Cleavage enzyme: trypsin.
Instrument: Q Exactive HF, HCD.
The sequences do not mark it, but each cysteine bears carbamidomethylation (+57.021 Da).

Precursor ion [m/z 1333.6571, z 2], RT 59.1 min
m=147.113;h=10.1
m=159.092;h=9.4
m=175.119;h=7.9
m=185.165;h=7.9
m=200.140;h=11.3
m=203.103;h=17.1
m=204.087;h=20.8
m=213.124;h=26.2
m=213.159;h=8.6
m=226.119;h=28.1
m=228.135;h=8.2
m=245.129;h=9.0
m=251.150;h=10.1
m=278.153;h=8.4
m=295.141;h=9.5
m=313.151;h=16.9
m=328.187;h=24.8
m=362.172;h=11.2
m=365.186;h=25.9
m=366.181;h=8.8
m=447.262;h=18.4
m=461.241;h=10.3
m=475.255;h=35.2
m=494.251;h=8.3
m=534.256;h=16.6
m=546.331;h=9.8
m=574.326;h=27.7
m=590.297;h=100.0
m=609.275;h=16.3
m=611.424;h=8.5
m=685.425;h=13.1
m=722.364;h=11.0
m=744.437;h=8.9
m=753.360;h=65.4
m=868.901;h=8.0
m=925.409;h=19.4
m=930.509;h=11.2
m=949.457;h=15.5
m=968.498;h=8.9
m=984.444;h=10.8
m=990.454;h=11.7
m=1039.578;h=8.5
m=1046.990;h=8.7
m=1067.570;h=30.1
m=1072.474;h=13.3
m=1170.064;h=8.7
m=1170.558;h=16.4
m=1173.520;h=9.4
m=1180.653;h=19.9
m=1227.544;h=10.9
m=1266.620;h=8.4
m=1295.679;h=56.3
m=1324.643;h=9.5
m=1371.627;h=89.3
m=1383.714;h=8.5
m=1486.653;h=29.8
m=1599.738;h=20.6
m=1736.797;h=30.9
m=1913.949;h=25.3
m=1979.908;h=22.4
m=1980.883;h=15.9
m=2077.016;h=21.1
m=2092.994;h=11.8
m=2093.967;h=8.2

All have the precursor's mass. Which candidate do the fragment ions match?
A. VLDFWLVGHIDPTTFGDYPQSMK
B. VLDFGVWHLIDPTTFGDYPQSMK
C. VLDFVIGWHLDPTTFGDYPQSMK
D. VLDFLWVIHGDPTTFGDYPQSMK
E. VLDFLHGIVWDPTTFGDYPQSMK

Candidate C.

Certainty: 99%
Peak identities:
| m/z | ion |
|---|---|
| 147.11 | y1 |
| 159.09 | W immonium |
| 185.17 | a2 |
| 203.10 | internal TT |
| 213.16 | b2 |
| 226.12 | internal PQ |
| 251.15 | internal HL |
| 278.15 | y2 |
| 295.14 | internal PQS-H2O |
| 313.15 | internal PQS |
| 328.19 | b3 |
| 362.17 | internal DFV |
| 365.19 | y3 |
| 366.18 | internal HLD |
| 447.26 | a4 |
| 475.26 | b4 |
| 494.25 | internal IGWH |
| 546.33 | a5 |
| 574.33 | b5 |
| 590.30 | y5 |
| 744.44 | b7 |
| 753.36 | y6 |
| 868.90 | y15++ |
| 925.41 | y8 |
| 930.51 | b8 |
| 990.45 | y17++ |
| 1039.58 | a9 |
| 1046.99 | y18++ |
| 1067.57 | b9 |
| 1072.47 | y9 |
| 1170.06 | y20++ |
| 1170.56 | y20++ iso1 |
| 1173.52 | y10 |
| 1180.65 | b10 |
| 1295.68 | b11 |
| 1324.64 | precursor-H2O++ |
| 1371.63 | y12 |
| 1486.65 | y13 |
| 1599.74 | y14 |
| 1736.80 | y15 |
| 1913.95 | b17 |
| 1979.91 | y17 |
| 2077.02 | b18 |
| 2092.99 | y18 |